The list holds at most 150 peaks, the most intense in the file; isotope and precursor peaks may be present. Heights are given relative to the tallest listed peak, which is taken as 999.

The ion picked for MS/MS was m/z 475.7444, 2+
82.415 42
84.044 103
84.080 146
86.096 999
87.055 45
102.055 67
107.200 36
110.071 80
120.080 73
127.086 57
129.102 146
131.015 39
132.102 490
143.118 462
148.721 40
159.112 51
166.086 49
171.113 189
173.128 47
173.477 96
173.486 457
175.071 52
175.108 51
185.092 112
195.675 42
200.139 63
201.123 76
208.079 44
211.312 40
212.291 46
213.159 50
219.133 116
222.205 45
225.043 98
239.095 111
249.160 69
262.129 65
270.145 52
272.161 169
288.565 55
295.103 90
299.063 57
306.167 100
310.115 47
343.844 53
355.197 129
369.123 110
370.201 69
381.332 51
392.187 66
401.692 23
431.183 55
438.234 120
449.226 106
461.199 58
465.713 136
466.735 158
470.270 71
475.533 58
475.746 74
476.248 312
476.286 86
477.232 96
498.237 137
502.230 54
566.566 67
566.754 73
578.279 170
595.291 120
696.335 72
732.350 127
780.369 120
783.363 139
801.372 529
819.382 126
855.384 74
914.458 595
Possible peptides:
- GLTTTGNSSL 99%
Theoretical neutral mass: 949.4716 Da; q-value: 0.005; From protein: Zinc finger RNA-binding protein (ZFR, Q96KR1); Organism: Homo sapiens
Marked peaks: y_1 at 132.102, y_2 at 219.133, y_3 at 306.167, y_6 at 578.279, y_8 at 780.369, b_2 at 171.113, b_3 at 272.161, b_8 at 732.350, b_9 at 819.382, y_2-H2O at 201.123, b_4-H2O at 355.197, b_9-H2O at 801.372, a_2 at 143.118, p-H2O²⁺ at 466.735, p²⁺ at 475.746, int. SS at 175.071, imm. L/I at 86.096, imm. N at 87.055

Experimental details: The biological material was derived from Homo sapiens. Sample details: run type: fraction series; strain: SK-N-MC expressing HLA-A*02:01; material: cells; health: Ewing sarcoma; treatment: untreated; extract: HLA class I peptides (bb7.2 immunoprecipitation); fraction: 3. Data were acquired on peptides that had not been treated with a protease. Acquired on Orbitrap Fusion.